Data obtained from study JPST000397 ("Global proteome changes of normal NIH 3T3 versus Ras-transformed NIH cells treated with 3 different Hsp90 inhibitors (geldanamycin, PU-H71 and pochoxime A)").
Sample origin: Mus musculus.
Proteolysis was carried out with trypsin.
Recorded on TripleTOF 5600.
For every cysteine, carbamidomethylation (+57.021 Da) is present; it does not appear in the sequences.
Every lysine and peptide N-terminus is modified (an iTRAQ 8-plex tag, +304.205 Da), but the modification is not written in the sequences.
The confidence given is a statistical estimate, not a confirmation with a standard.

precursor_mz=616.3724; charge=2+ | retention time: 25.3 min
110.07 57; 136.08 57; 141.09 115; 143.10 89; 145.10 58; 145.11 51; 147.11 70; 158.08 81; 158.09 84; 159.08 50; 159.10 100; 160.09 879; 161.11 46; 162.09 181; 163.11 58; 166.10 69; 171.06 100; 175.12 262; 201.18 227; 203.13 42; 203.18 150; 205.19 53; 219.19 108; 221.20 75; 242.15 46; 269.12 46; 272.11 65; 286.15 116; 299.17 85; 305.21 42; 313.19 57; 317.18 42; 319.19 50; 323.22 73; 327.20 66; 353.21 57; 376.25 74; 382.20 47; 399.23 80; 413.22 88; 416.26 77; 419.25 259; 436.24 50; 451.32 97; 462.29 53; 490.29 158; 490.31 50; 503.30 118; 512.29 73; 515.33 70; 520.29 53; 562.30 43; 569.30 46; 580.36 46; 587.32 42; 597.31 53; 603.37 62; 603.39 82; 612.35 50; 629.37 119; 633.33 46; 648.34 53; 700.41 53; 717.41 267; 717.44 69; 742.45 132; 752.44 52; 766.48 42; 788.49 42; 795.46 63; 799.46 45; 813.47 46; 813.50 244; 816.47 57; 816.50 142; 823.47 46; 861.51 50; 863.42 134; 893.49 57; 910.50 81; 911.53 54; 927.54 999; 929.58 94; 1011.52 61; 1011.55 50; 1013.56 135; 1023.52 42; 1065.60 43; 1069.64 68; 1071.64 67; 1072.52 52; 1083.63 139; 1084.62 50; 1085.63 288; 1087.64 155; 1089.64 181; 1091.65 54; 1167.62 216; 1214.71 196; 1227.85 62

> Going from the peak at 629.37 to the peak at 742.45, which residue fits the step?
The gap equals 113.08 and corresponds to leucine or isoleucine (L/I), which has a residue mass of 113.08.

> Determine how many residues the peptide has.
The peptide has 8 residues.

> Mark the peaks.
- b4, 717.41
- y1, 175.12
- b1, 419.25
- y7, 813.50
- b2, 490.29
- b5, 816.50
- y6, 742.45
- y5, 629.37
- y2-NH3, 286.15
- b6, 929.58
- int ALN, 299.17
- y1-NH3, 158.09
- y3-NH3, 399.23
- y3, 416.26
- y4, 515.33
- int LNV, 327.20
- b3, 603.37
- a2, 462.29
- b4-NH3, 700.41
- y5-NH3, 612.35
- b5-NH3, 799.46
- cleaved tag, 305.21
- a5, 788.49

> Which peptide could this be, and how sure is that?
NALNVLQR
Estimated confidence: confident

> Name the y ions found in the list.
y1, y3, y4, y5, y6 and y7.

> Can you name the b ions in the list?
b1, b2, b3, b4, b5 and b6.

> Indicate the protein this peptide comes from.
Exocyst complex component 2 (Exoc2, Q9D4H1), residues 272 to 279.

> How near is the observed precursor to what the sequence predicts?
We calculate m/z 616.3748, so the error is -4.0 ppm.